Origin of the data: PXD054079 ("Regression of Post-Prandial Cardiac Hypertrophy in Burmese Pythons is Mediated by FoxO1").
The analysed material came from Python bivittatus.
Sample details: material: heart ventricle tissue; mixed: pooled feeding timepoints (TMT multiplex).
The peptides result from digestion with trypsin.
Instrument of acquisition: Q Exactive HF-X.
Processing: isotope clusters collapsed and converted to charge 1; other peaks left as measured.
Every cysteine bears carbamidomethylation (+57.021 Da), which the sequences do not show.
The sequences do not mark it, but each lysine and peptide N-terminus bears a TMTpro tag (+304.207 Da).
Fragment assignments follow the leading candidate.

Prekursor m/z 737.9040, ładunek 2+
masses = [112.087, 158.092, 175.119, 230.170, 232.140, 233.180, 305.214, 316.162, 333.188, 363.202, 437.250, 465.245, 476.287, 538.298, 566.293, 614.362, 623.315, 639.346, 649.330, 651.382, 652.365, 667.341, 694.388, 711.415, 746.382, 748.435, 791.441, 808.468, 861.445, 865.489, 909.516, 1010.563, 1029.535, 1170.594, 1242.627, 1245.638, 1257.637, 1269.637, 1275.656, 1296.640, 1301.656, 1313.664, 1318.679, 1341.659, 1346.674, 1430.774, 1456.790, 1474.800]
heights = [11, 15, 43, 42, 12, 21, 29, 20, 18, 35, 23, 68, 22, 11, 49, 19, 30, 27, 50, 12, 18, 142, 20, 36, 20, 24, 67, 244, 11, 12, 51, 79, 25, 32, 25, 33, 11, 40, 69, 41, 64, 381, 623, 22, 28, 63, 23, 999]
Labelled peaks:
ion	m/z
y1	175.119
y2	232.140
y3	333.188
y6	614.362
y7	711.415
y8	808.468
y9	909.516
y10	1010.563
b1	465.245
b2	566.293
b3	667.341
b5	861.445
b7	1029.535
y1-NH3	158.092
y3-NH3	316.162
y7-NH3	694.388
y8-NH3	791.441
b3-H2O	649.330
b4-H2O	746.382
a1	437.250
a2	538.298
a3	639.346
p	1474.800
internal PPPA	363.202
internal PPPAI	476.287
immonium R-NH3	112.087
whole tag	305.214
Top candidate: CTTPPPAITGR (0.99)
Modifications: only the fixed ones
Formula: C57[13C]7H108N16[15N]2O19S
Calculated mass: 1473.7934 Da
Precursor error: +0.0 ppm
Matched intensity: 57%
Bond coverage: 9 of 10
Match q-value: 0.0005
Protein match: Plasminogen (PLG, A0A9F5J4Y1)
Taxon: Python bivittatus